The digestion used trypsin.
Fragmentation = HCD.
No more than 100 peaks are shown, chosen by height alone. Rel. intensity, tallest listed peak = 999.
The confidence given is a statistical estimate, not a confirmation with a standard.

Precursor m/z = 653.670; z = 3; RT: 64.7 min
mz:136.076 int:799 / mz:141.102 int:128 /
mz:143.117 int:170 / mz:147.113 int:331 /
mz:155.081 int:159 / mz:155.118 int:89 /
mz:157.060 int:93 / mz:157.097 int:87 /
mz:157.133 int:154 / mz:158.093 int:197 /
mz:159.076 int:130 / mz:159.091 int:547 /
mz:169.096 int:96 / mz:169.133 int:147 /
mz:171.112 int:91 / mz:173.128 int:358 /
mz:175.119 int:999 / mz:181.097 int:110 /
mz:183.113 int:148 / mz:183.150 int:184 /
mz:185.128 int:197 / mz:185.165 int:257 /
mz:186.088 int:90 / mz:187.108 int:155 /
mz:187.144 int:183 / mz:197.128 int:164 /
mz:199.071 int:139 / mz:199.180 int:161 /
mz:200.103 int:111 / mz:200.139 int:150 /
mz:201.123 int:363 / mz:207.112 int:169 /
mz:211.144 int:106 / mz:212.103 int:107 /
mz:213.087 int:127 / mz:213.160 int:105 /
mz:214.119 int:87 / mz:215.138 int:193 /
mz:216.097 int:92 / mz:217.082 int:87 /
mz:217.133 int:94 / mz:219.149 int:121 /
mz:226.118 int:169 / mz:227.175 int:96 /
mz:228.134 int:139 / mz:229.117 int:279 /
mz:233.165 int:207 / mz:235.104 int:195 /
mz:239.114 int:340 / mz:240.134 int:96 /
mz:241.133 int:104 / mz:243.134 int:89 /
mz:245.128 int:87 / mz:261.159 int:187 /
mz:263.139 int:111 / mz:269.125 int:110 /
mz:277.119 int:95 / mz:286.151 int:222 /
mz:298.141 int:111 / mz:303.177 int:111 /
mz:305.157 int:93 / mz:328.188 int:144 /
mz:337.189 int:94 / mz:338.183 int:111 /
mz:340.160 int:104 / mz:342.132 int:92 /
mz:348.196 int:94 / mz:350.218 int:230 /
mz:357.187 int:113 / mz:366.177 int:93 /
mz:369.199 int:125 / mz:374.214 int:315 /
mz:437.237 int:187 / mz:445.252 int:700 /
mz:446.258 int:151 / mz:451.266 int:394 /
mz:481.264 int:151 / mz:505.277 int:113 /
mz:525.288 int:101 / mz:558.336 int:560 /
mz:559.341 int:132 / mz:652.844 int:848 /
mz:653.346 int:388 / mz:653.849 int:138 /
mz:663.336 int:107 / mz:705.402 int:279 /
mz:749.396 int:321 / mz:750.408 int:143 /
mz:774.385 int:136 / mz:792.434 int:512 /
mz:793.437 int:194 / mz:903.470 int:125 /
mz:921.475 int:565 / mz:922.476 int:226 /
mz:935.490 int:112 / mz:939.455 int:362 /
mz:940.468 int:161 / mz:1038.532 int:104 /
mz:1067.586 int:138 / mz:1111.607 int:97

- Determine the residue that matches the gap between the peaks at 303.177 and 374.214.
  The residue matching the gap of 71.037 is alanine (A), residue mass 71.037.

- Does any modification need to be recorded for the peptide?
  None to report.

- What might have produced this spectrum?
  IVHTPDEFVESFLAAQR (secure, 99%)

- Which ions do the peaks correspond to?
    175.119 y1+
  445.252 y4+
  921.475 y8+
  558.336 y5+
  792.434 y7+
  451.266 b4+
  939.455 b8+
  374.214 y3+
  705.402 y6+
  185.165 a2+
  350.218 b3+
  922.476 y8+ isotope
  286.151 y2-NH3+
  158.093 y1-NH3+
  793.437 y7+ isotope
  446.258 y4+ isotope
  774.385 b7-H2O+
  559.341 y5+ isotope
  903.470 y8-H2O+
  357.187 y3-NH3+
  303.177 y2+
  338.183 internal VHT
  213.160 b2+
  1038.532 b9+
  217.133 b4-H2O++
  342.132 internal PDE